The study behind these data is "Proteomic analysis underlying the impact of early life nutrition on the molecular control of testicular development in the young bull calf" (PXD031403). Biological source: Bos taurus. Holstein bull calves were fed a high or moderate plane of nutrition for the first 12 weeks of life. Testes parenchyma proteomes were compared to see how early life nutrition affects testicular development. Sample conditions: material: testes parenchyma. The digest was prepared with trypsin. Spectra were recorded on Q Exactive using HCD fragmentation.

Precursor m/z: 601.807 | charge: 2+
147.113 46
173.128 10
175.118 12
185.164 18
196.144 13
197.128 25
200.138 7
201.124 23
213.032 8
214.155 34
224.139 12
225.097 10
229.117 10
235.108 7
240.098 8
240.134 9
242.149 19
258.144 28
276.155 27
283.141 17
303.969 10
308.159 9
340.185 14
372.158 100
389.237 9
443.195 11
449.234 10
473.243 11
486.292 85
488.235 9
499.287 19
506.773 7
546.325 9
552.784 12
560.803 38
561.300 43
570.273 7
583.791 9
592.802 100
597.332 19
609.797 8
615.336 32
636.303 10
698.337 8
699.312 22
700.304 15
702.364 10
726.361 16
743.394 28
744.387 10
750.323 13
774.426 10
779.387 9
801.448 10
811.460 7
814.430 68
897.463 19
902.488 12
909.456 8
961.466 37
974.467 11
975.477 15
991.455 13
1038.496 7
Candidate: QLM[+15.9949]AQEPLEK - 0.99
PTMs: oxidation on M3 | Molecular formula: C51H87N13O18S | Share of listed intensity explained: 58% | Bonds covered: 8 of 9 | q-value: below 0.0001
Annotation: 147.113: y1 | 214.155: a2 | 224.139: b2-H2O | 242.149: b2 | 258.144: y2-H2O | 276.155: y2 | 340.185: internal-EPL | 372.158: b3-NH3 | 389.237: y3 | 443.195: b4-NH3 | 486.292: y4 | 570.273: b5-H2O | 592.802: parent-H2O++ | 615.336: y5 | 699.312: b6-H2O | 700.304: b6-NH3 | 726.361: y6-NH3 | 743.394: y6 | 814.430: y7 | 897.463: y8-CH4SO | 909.456: b8-H2O | 961.466: y8 | 1038.496: b9-H2O